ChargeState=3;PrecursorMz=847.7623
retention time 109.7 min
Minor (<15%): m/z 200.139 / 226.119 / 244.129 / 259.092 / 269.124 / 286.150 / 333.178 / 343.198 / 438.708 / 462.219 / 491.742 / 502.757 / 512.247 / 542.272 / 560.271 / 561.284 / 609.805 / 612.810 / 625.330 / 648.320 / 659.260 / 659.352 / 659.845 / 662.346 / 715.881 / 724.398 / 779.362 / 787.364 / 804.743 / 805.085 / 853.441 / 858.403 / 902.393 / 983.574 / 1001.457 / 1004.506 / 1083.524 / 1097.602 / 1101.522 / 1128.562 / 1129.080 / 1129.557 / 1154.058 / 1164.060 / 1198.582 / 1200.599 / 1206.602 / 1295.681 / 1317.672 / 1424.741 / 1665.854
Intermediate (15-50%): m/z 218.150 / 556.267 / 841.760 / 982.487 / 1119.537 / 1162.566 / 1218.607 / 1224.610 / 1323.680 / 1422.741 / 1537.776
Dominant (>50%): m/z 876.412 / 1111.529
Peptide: ERPEIVEEELVVDKPMSVEDAK
Estimated probability: 0.95
Lower-ranked matches: REPEIVEEELVVDKPMSVEDAK 0.05
Modifications: none; Molecular formula: C109H181N27O40S; Calculated mass: 2540.2680 Da; Precursor mass error: -1.1 ppm; Share of listed intensity explained: 88%; Bond coverage: 19 of 21; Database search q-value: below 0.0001; Protein match: Ribosome hibernation promoting factor (hpf, O67537); Observed mass: 2540.265 Da
Labelled peaks for the leading candidate: y2 +AK (218.150), y3 +D (333.178), y4 +E (462.219), y5 +V (561.284), y6 +S (648.320), y7 +M (779.362), y8 +P (876.412), y8²⁺ (438.708), y9 +K (1004.506), y9²⁺ (502.757), y10 +D (1119.537), y10²⁺ (560.271), y11 +V (1218.607), y11²⁺ (609.805), y12 +V (1317.672), y13²⁺ +L (715.881), y20²⁺ (1128.562), y21³⁺ +R (804.743), b2 +ER (286.150), b4 +PE (512.247), b5 +I (625.330), b6 +V (724.398), b7 +E (853.441), b8 +E (982.487), b8²⁺ (491.742), b9 +E (1111.529), b9²⁺ (556.267), b10 +L (1224.610), b10²⁺ (612.810), b11 +V (1323.680), b11²⁺ (662.346), b12 +V (1422.741), b13 +D (1537.776), b14 +K (1665.854), b20²⁺ (1162.566), y2-H2O (200.139), y8-H2O (858.403), y10-H2O (1101.522), y11-H2O (1200.599), b2-NH3 (269.124), b20-NH3²⁺ (1154.058), a9 (1083.524), a11 (1295.681), p-H2O³⁺ (841.760), internal-DK (244.129), internal-EE (259.092), internal-VDK (343.198)

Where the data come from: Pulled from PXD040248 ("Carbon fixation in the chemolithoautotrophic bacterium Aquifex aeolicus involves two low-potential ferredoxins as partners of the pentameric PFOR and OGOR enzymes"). The sample originates from Aquifex aeolicus. Cells lysed, total soluble and membrane proteins solubilised in 5% SDS, trypsin digested on S-Trap micro columns; nano-LC C18 (EASY-spray) on Q Exactive Plus, top-10 data-dependent acquisition, Proteome Discoverer/Sequest search. Conditions of this sample: strain: VF5; material: cells; medium: SME mineral medium with thiosulfate under H2/CO2; time: late exponential phase; extract: total protein extract (5% SDS), S-Trap digestion. The digesting enzyme was trypsin. MS/MS fragmentation: HCD.